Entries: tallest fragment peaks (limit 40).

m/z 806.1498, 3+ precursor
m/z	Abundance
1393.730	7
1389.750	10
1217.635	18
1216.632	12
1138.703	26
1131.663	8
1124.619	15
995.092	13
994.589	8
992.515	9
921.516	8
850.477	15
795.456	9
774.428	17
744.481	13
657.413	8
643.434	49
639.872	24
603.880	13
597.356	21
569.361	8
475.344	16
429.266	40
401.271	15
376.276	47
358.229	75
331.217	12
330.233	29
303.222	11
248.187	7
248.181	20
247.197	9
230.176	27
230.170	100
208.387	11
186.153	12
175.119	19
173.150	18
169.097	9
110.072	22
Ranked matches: {"(+229.16)-QAPAPTVIRDPPSITPAVK(+229.16)": "99%"}
Modified residues: a TMT 6/10/11-plex tag on the N-terminus and a TMT 6/10/11-plex tag on K19; Molecular formula: C104[13C]8H188N26[15N]2O30; Matched intensity: 62%; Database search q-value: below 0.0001; Species: Homo sapiens; Observed mass: 2415.428 Da
Marked peaks:
376.276: y1
475.344: y2
643.434: y4
744.481: y5
1138.703: y9
994.589: y17++
358.229: b1
429.266: b2
597.356: b4
795.456: b6
639.872: b10++
330.233: a1
401.271: a2
569.361: a4
169.097: int(AP)
230.170: intact tag
995.092: y17++ M+1

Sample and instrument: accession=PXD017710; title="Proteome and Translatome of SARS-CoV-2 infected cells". The sample comes from Homo sapiens. Recorded for this sample: run type: fraction series; material: cells; fraction: 6. The proteins were cleaved with trypsin. The peptide ions were fragmented by HCD; the mass spectrometer was Q Exactive HF.